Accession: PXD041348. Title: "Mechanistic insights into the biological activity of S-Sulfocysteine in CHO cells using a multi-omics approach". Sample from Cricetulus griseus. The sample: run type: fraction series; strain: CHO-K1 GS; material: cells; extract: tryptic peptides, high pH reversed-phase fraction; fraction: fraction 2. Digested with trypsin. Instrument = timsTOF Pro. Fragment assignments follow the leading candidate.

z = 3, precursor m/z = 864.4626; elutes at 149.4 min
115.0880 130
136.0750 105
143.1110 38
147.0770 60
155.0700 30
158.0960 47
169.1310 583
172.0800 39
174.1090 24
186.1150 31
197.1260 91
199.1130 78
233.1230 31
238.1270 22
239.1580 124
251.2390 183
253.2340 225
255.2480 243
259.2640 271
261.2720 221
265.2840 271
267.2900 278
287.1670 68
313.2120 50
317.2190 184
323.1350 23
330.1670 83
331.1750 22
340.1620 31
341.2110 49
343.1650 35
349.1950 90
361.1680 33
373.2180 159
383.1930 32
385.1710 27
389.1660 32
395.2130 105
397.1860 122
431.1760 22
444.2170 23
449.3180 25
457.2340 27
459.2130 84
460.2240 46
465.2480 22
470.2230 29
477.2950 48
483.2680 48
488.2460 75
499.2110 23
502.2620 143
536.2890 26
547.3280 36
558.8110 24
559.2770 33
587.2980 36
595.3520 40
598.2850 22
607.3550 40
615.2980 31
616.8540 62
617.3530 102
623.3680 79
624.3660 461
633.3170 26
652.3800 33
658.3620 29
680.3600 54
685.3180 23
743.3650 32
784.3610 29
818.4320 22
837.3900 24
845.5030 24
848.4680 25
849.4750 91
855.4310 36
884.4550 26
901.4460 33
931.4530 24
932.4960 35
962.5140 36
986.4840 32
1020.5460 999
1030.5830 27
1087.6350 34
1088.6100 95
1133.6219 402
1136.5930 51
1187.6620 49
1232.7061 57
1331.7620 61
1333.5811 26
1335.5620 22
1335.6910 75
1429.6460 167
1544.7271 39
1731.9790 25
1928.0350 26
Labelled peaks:
330.1670	y3
459.2130	y4
477.2950	b2
624.3660	b3
849.4750	b5
1020.5460	b7
1133.6219	b8
1232.7061	b9
1331.7620	b10
340.1620	PQN internal
389.1660	SSVD internal
Possible sequences:
#1 (+304.21)-ATFPQNGLVVSSVDVQSVEPVD	strong
Formula: C108[13C]7H184N26[15N]2O39
Precursor mass error: +8.0 ppm
Bond coverage: 9 of 21
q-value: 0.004
Cleavage: one end was not made by the enzyme
Order not fixed by the main ion series: A1-T2, P4-Q5, N6-G7, S11-V18, P20-D22